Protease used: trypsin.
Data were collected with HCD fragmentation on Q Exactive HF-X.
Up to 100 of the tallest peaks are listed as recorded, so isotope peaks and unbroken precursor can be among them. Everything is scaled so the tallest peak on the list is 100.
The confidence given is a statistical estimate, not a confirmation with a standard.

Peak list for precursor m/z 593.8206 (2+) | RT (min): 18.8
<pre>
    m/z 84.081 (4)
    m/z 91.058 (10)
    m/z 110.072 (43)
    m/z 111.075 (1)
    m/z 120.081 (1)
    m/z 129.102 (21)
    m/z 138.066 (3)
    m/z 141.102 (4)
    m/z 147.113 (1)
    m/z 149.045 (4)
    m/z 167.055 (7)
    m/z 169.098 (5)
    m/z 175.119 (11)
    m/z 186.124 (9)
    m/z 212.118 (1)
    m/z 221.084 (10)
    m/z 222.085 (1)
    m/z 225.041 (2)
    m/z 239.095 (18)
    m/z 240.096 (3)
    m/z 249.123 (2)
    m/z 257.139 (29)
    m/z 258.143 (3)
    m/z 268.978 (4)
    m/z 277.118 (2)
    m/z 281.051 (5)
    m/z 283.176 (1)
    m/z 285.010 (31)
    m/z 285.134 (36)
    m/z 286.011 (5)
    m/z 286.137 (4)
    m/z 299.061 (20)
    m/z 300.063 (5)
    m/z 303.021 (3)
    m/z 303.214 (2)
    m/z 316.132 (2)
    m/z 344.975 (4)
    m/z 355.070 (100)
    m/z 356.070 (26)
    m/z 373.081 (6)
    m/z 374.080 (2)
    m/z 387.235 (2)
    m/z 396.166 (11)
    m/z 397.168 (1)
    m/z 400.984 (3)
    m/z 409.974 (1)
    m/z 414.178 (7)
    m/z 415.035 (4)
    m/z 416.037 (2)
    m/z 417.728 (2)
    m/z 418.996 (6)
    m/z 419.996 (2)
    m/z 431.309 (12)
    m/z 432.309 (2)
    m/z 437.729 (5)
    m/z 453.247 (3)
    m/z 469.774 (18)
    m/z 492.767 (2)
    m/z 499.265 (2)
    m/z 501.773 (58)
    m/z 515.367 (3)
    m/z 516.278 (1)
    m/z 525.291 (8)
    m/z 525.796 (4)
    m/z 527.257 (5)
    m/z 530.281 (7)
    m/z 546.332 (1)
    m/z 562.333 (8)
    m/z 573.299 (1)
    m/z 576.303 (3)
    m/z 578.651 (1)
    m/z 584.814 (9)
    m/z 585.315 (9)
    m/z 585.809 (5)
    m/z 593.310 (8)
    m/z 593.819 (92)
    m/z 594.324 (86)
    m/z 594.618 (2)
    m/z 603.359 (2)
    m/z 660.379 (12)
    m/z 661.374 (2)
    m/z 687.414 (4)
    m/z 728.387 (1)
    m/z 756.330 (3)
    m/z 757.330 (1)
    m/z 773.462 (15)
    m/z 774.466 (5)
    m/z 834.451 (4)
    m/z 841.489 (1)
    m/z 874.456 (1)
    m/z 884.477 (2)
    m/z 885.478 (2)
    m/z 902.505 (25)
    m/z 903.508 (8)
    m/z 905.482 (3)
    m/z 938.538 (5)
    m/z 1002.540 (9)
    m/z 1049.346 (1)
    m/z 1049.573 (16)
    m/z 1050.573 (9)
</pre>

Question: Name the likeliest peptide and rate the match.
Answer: HFELGGDKKR
Est. probability: 0.99

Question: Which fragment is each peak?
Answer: 175.119: y1; 303.214: y2; 431.309: y3; 546.332: y4; 603.359: y5; 660.379: y6; 773.462: y7; 387.235: y7(2+); 902.505: y8; 1049.573: y9; 525.291: y9(2+); 285.134: b2; 414.178: b3; 527.257: b4; 756.330: b7; 396.166: b3-H2O; 257.139: a2; 499.265: a4; 584.814: p-H2O(2+); 593.819: p(2+); 84.081: Imm-K-NH3; 110.072: Imm-H; 120.081: Imm-F; 111.075: Imm-H iso1; 258.143: a2 iso1; 286.137: b2 iso1; 397.168: b3-H2O iso1; 432.309: y3 iso1; 525.796: y9(2+) iso1; 585.315: p-H2O(2+) iso1; 594.324: p(2+) iso1; 757.330: b7 iso1; 774.466: y7 iso1; 903.508: y8 iso1; 1050.573: y9 iso1
Looks chimeric with: GKPAM[Oxidation]GDVLRK/2 at m/z 594.33, with 147.113: y1; 186.124: b2; 283.176: b3; 515.367: y4; 687.414: y6; 834.451: y7; 905.482: y8; 1002.540: y9